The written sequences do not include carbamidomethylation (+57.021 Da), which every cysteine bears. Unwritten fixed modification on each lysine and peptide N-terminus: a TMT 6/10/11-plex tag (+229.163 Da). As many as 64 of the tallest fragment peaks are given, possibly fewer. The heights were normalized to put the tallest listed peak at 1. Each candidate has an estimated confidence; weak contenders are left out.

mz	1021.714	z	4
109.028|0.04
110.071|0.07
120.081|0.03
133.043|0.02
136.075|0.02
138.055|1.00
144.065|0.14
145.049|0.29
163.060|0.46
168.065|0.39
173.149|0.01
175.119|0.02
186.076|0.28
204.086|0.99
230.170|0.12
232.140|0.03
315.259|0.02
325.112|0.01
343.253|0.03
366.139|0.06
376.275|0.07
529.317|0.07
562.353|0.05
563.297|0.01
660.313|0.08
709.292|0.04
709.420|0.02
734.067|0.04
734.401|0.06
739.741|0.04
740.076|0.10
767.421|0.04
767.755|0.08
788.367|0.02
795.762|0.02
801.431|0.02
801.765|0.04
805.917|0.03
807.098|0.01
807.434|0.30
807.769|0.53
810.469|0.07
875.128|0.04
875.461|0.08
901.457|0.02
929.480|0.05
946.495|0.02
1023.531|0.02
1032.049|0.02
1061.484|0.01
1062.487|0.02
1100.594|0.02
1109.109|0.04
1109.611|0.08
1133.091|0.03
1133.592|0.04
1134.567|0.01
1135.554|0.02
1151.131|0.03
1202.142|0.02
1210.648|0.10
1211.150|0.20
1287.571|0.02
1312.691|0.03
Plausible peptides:
* IADEKYN[Glycan:HexNAc2Hex9]DTFWK at M+2	highly likely, 90%
Mods: an N-glycan of composition HexNAc2Hex9 on N7 | Calculated mass: 4080.8428 Da | Share of listed intensity explained: 73% | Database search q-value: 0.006 | From protein: Endoplasmin (Hsp90b1, P08113) | Measured neutral mass: 4082.827 Da (M+2 peak) | Order taken from the database: A2-D3, E4-D8
Matched peaks:
109.028|0.04 [?]
110.071|0.07 [?]
120.081|0.03 [imm(F)]
133.043|0.02 [?]
136.075|0.02 [imm(Y)]
138.055|1.00 [HexNAc fragment oxonium]
144.065|0.14 [HexNAc fragment oxonium]
145.049|0.29 [?]
163.060|0.46 [?]
168.065|0.39 [HexNAc-2H2O oxonium]
173.149|0.01 [?]
175.119|0.02 [?]
186.076|0.28 [HexNAc-H2O oxonium]
204.086|0.99 [HexNAc oxonium]
230.170|0.12 [intact tag]
232.140|0.03 [?]
315.259|0.02 [a1+]
325.112|0.01 [?]
343.253|0.03 [b1+]
366.139|0.06 [HexHexNAc oxonium]
376.275|0.07 [y1+]
529.317|0.07 [b3+]
562.353|0.05 [y2+]
563.297|0.01 [?]
660.313|0.08 [?]
709.292|0.04 [?]
709.420|0.02 [y3+]
734.067|0.04 [?]
734.401|0.06 [?]
739.741|0.04 [Y0+++]
740.076|0.10 [Y0+++ iso1]
767.421|0.04 [?]
767.755|0.08 [?]
788.367|0.02 [?]
795.762|0.02 [?]
801.431|0.02 [?]
801.765|0.04 [?]
805.917|0.03 [?]
807.098|0.01 [?]
807.434|0.30 [Y1+++]
807.769|0.53 [Y1+++ iso1]
810.469|0.07 [y4+]
875.128|0.04 [Y2+++]
875.461|0.08 [Y2+++ iso1]
901.457|0.02 [?]
929.480|0.05 [y11-NH3++]
946.495|0.02 [?]
1023.531|0.02 [?]
1032.049|0.02 [?]
1061.484|0.01 [?]
1062.487|0.02 [?]
1100.594|0.02 [?]
1109.109|0.04 [Y0++]
1109.611|0.08 [Y0++ iso1]
1133.091|0.03 [?]
1133.592|0.04 [?]
1134.567|0.01 [?]
1135.554|0.02 [?]
1151.131|0.03 [?]
1202.142|0.02 [?]
1210.648|0.10 [Y1++]
1211.150|0.20 [Y1++ iso1]
1287.571|0.02 [?]
1312.691|0.03 [?]

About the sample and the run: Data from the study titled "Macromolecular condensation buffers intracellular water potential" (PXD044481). The sample originates from Mus musculus. Lysis in urea, Lys-C/trypsin digestion, TMT10plex labelling, pooled, basic pH reverse-phase fractionation into 18 fractions, nanoLC-MS/MS on Q Exactive Plus, data-dependent acquisition. Recorded for this sample: material: primary lung fibroblasts; tmt channels: control, hypoosmotic, hyperosmotic, low temperature, high temperature (duplicates) mixed in one run. Enzyme used for proteolysis: trypsin. MS/MS fragmentation: HCD.